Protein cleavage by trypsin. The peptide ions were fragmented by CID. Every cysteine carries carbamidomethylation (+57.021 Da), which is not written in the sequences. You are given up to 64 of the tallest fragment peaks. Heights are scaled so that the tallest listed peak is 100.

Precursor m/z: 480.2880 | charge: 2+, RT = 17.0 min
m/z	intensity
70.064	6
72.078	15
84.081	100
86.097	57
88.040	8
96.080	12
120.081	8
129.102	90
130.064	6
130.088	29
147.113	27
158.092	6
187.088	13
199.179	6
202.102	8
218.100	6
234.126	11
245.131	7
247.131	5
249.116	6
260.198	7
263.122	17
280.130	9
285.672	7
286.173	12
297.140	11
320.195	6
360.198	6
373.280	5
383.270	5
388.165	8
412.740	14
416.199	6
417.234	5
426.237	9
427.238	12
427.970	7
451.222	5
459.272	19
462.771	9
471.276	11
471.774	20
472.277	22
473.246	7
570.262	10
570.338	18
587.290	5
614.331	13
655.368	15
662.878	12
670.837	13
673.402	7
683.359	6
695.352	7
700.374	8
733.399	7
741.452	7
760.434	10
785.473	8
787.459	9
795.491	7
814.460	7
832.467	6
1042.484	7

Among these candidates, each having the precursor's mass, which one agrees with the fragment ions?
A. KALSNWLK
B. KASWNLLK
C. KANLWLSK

It's B: KASWNLLK. Ion matches (b and y): 4 for A, 8 for B and 2 for C.

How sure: secure
Peak identities: 147.11 (y1 +K), 260.20 (y2 +L), 373.28 (y3 +L), 673.40 (y5 +WN), 760.43 (y6 +S), 473.25 (b4), 587.29 (b5 +N), 700.37 (b6 +L), 129.10 (y1-H2O), 130.09 (y1-NH3), 570.26 (b5-NH3), 683.36 (b6-NH3), 471.28 (p-H2O^2), 471.77 (p-NH3^2), 84.08 (imm(K-NH3)), 86.10 (imm(L/I)), 472.28 (p-NH3^2 isotope)